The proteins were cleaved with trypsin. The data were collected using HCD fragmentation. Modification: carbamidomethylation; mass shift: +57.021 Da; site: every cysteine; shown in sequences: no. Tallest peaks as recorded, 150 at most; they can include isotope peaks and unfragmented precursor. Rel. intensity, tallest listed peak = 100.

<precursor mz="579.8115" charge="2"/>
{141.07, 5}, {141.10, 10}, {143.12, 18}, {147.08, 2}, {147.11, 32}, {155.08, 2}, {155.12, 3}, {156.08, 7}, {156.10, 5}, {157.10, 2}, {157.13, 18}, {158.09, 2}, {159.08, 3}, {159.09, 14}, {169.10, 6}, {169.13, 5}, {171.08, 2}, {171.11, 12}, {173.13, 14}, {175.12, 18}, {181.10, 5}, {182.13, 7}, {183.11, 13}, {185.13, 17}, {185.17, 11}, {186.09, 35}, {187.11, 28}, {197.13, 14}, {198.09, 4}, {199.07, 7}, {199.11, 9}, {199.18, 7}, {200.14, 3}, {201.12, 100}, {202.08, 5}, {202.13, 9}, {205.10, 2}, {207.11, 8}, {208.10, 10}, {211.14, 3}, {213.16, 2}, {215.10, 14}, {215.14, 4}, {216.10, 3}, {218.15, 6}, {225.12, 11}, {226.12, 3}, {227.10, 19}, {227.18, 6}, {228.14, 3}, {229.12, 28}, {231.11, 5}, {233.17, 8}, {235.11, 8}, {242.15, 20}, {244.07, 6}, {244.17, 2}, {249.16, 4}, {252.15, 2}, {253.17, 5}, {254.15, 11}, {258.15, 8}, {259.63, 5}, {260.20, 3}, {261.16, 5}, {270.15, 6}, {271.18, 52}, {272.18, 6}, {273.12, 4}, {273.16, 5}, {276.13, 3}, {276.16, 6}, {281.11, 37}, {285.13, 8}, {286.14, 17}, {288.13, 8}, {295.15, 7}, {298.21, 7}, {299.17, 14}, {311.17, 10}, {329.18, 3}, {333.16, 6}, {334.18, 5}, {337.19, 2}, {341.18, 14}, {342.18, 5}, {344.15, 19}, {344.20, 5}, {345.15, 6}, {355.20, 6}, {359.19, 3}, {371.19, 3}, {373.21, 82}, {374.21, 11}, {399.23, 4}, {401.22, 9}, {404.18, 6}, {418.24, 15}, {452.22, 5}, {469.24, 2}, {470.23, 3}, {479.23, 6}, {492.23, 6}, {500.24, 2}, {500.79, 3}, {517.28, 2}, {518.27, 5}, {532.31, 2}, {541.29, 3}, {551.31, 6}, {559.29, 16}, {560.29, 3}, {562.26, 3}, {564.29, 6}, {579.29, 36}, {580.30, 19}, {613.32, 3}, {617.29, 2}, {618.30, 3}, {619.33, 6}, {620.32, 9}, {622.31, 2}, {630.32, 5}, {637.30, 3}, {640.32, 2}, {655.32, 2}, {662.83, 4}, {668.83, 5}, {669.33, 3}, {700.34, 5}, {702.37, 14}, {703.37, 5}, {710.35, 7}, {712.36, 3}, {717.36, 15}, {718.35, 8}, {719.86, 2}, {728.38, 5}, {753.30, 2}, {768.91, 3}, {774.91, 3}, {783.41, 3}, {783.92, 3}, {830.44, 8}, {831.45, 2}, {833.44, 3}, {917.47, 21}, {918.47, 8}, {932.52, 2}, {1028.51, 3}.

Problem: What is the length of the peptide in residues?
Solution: Residue count: 10.

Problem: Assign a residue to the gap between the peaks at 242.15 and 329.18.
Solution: The spacing comes out at 87.03. That corresponds to serine (S), residue mass 87.03.

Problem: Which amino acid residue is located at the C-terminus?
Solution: That is lysine (K).

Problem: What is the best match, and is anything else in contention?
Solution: IQSISAWPEK, 99%

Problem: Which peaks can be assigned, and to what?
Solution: y1 147.11 | y2 276.16 | y3 373.21 | y4 559.29 | y5 630.32 | y6 717.36 | y7 830.44 | y8 917.47 | b2 242.15 | b3 329.18 | y2-H2O 258.15 | y3-H2O 355.20 | y9-NH3 1028.51 | b2-NH3 225.12 | b3-H2O 311.17 | internal-SISA 359.19 | imm(W) 159.09 | y3 iso1 374.21 | y4 iso1 560.29 | y8 iso1 918.47